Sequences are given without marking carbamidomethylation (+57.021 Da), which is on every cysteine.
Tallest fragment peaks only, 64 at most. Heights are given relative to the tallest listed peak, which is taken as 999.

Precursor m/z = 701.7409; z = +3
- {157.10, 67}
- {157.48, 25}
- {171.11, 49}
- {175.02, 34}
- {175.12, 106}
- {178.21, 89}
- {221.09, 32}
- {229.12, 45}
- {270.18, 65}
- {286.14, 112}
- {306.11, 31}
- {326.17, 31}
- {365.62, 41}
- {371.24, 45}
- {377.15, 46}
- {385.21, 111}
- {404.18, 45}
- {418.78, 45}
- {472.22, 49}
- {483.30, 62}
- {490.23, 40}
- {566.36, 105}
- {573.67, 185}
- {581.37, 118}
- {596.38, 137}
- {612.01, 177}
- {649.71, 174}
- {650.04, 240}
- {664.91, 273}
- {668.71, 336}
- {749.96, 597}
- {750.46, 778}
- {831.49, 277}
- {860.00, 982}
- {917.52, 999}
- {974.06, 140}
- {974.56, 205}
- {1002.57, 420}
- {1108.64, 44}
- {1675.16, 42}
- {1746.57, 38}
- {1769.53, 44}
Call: VGLDGYGLHIIERVPLPVR (0.99)
Modifications: none
Formula: C97H159N27O25
Precursor mass error: +0.4 ppm
Matched intensity: 88%
Measured neutral mass: 2102.201 Da
Order not shown by the fragments: G7-L8, R13-V14, P15-L16, P17-V18
Interpreted peaks:
- {157.10, 67} [b2]
- {157.48, 25} [?]
- {171.11, 49} [int. GL]
- {175.02, 34} [?]
- {175.12, 106} [y1]
- {178.21, 89} [?]
- {221.09, 32} [int. GY]
- {229.12, 45} [int. LD]
- {270.18, 65} [b3]
- {286.14, 112} [int. GLD]
- {306.11, 31} [?]
- {326.17, 31} [?]
- {365.62, 41} [?]
- {371.24, 45} [y3]
- {377.15, 46} [?]
- {385.21, 111} [b4]
- {404.18, 45} [?]
- {418.78, 45} [y7²⁺]
- {472.22, 49} [?]
- {483.30, 62} [y8²⁺]
- {490.23, 40} [?]
- {566.36, 105} [?]
- {573.67, 185} [?]
- {581.37, 118} [y5]
- {596.38, 137} [y10²⁺]
- {612.01, 177} [y16³⁺]
- {649.71, 174} [y17³⁺]
- {650.04, 240} [y17³⁺+i]
- {664.91, 273} [y11²⁺]
- {668.71, 336} [y18³⁺]
- {749.96, 597} [y13²⁺]
- {750.46, 778} [y13²⁺+i]
- {831.49, 277} [y14²⁺]
- {860.00, 982} [y15²⁺]
- {917.52, 999} [y16²⁺]
- {974.06, 140} [y17²⁺]
- {974.56, 205} [y17²⁺+i]
- {1002.57, 420} [y18²⁺]
- {1108.64, 44} [?]
- {1675.16, 42} [?]
- {1746.57, 38} [?]
- {1769.53, 44} [?]

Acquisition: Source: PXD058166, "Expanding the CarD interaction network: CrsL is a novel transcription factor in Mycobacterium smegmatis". Organism of origin: Mycolicibacterium smegmatis. Conditions of this sample: material: cells; genotype: ApeB-FLAG; treatment: anhydrotetracycline induction; dose: 10 ng/mL anhydrotetracycline; time: stationary phase (24 h); medium: Middlebrook 7H9 with 0.2% glycerol and 0.05% Tween 80; extract: anti-FLAG immunoprecipitation eluate. Protein digestion was performed with trypsin. Instrument and fragmentation method: Orbitrap Fusion Lumos, HCD.